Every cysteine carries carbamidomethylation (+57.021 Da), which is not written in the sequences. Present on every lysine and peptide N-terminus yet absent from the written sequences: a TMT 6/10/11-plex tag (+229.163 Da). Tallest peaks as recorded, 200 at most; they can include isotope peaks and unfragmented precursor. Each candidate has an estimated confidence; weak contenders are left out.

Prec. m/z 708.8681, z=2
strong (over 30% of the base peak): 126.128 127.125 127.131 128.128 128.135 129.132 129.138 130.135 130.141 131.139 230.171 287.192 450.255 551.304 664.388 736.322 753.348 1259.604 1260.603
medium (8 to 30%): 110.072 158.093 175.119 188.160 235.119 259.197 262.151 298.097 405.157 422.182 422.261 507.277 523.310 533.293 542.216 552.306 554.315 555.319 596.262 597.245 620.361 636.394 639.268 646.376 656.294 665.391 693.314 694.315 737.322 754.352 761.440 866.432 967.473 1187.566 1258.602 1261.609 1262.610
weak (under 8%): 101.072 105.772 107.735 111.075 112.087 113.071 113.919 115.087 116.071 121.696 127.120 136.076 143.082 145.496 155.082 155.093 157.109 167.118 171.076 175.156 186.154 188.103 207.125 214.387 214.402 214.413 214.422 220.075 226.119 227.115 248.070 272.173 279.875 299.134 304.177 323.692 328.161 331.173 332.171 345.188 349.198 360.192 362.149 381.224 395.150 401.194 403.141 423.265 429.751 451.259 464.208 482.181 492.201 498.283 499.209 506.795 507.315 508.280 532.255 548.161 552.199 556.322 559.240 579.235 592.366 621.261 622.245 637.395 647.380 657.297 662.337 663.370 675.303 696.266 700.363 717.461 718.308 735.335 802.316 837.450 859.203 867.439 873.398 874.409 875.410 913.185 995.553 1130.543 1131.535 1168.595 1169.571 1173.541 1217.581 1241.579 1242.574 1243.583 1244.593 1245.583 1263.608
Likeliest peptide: GYTLPPHCSR
How sure: 99%
PTMs: only the fixed ones; Elemental formula: C59[13C]4H98N17[15N]O17S; Calculated monoisotopic mass: 1415.7183 Da; Share of listed intensity explained: 74%; Backbone bonds with an ion: 9 of 9; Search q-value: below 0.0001; Taxon: Mus musculus; Stretches of unproven order: none
Interpreted peaks:
664.39,b4
551.30,b3
128.14,reporter
127.13,reporter
753.35,y6
129.13,reporter
131.14,reporter
127.13,reporter
129.14,reporter
736.32,y6-NH3
130.14,reporter
230.17,tag ion
126.13,reporter
130.14,reporter
128.13,reporter
450.26,b2
287.19,b1
110.07,imm H
175.12,y1
636.39,a4
665.39,b4 M+1
422.26,a2
235.12,int PH
754.35,y6 M+1
523.31,a3
656.29,y5
866.43,y7
533.29,b3-H2O
298.10,int HC
552.31,b3 M+1
737.32,y6-NH3 M+1
639.27,y5-NH3
542.22,y4-NH3
967.47,y8
405.16,y3-NH3
422.18,y3
262.15,y2
158.09,y1-NH3
259.20,a1
646.38,b4-H2O
761.44,b5
492.20,int PPHC
637.40,a4 M+1
207.13,int PH-CO
559.24,y4
112.09,imm R-NH3
451.26,b2 M+1
332.17,int PPH
1130.54,y9
395.15,int PHC
136.08,imm Y
579.24,int PPHCS
995.55,b7
735.34,y6-H2O
482.18,int PHCS
647.38,b4-H2O M+1
248.07,int CS
157.11,y1-H2O
423.27,a2 M+1
498.28,b7^2
111.08,imm H M+1
220.08,int CS-CO
867.44,y7 M+1
657.30,y5 M+1
127.12,reporter

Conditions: Species of origin: Mus musculus. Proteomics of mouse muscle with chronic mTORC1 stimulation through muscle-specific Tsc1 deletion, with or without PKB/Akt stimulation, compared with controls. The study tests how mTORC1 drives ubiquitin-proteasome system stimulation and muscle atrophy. Sample details: material: skeletal muscle. The proteins had been digested by trypsin. Instrument: Q Exactive HF.